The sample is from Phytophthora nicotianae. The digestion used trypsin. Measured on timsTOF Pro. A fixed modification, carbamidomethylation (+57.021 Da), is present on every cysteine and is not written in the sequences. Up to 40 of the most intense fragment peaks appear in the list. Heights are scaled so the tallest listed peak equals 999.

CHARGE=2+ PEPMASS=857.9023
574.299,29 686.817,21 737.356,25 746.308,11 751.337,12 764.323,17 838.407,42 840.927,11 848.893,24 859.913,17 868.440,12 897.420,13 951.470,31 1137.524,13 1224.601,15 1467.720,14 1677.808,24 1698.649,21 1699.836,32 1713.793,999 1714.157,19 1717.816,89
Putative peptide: TIEM(ox)SGEITYN(deam)GVQR (more likely than not, 70%) / TIEM(ox)SGEITYNGVQ(deam)R (less likely, 15%)
Ion assignments (top candidate):
574.299,29[y5+] 686.817,21[none] 737.356,25[y6+] 746.308,11[b7-H2O+] 751.337,12[none] 764.323,17[b7+] 838.407,42[y7+] 840.927,11[none] 848.893,24[p-H2O++] 859.913,17[none] 868.440,12[none] 897.420,13[none] 951.470,31[none] 1137.524,13[none] 1224.601,15[y11+] 1467.720,14[none] 1677.808,24[none] 1698.649,21[none] 1699.836,32[none] 1713.793,999[none] 1714.157,19[none] 1717.816,89[none]